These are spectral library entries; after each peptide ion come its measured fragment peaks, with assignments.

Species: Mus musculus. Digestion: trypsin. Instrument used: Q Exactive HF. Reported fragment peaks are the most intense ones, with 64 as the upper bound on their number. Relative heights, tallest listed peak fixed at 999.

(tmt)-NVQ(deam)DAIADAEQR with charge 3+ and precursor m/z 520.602
101.072;20 [imm Q]
102.056;87 [imm E]
110.072;124
112.088;45 [imm R-NH3]
115.087;28
120.081;49
124.076;48
136.076;116
141.066;60
142.087;26
155.071;122
156.077;65
157.134;86 [internal AI-CO]
158.093;71 [y1-NH3]
159.077;53 [internal DA-CO]
165.091;17
175.120;272 [y1]
185.128;18 [internal AI]
187.072;81 [internal DA]
201.088;48 [internal AE]
210.026;72
212.021;23
228.098;22
230.171;286 [whole tag]
239.106;17
240.098;18 [internal EQ-H2O]
248.182;253
252.098;41
258.109;44 [internal EQ]
268.141;18
272.989;17
286.005;23
286.152;102 [y2-NH3]
286.666;22
303.163;16
303.178;261 [y2]
316.218;16 [a1]
344.214;172 [b1]
376.277;80
380.157;18
394.049;109
400.963;17
414.021;26
414.209;18 [y3-H2O]
415.194;19 [y3-NH3]
415.288;56 [a2]
432.222;51 [y3]
443.283;233 [b2]
445.262;16
460.284;17
488.794;52
503.259;378 [y4]
566.818;24
572.327;100 [b3]
602.335;21
618.286;238 [y5]
686.355;51
687.353;999 [b4]
689.323;431 [y6]
730.393;55 [a5]
757.396;17
758.390;405 [b5]
802.406;22 [y7]
843.475;17
P(correct): 99%

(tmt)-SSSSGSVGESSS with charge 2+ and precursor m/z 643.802
102.056;172 [imm E]
110.072;53
141.066;44
147.077;183
157.061;260
157.097;43 [internal VG]
159.077;53 [internal GE-CO]
170.045;40
175.072;403 [y2-H2O]
187.072;338 [internal GE]
190.045;39
193.083;202 [y2]
199.072;72
230.171;328 [whole tag]
238.083;41
244.093;318
248.181;169
256.093;157 [internal GES-H2O]
262.104;39 [y3-H2O]
274.104;71 [internal GES]
329.781;38
331.219;59
343.669;55
352.675;68
387.710;41
397.217;42
402.210;53
404.235;40 [b2]
491.266;76 [b3]
578.300;48 [b4]
583.442;40
611.304;153
635.320;304 [b5]
694.356;209 [a6]
704.343;387 [b6-H2O]
722.353;999 [b6]
793.422;78 [a7]
803.406;43 [b7-H2O]
821.425;265 [b7]
878.442;271 [b8]
915.134;44
979.486;159 [a9]
1007.483;131 [b9]
P(correct): 99%

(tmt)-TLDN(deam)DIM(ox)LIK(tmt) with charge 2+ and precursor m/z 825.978
176.161;46
230.170;281 [whole tag]
303.223;39 [a1]
331.218;151 [b1]
376.277;314 [y1]
444.303;34 [b2]
489.361;180 [y2]
559.331;349 [b3]
577.340;90
602.446;100 [y3]
674.359;371 [b4]
685.482;55 [y4-CH4SO]
758.936;54
761.385;45 [a5]
771.963;35
784.967;41
788.392;31
789.385;237 [b5]
793.478;113
793.906;37
793.976;999 [p-CH4SO 2+]
798.563;121 [y5-CH4SO]
874.470;39 [a6]
902.467;55 [b6]
913.594;226 [y6-CH4SO]
985.500;44 [b7-CH4SO]
1028.616;103 [y7-CH4SO]
1049.501;34 [b7]
1098.582;48
1142.450;33
1143.647;37 [y8-CH4SO]
1186.038;33
1256.728;50 [y9-CH4SO]
1273.926;33
1430.810;36
1431.815;110
P(correct): 99%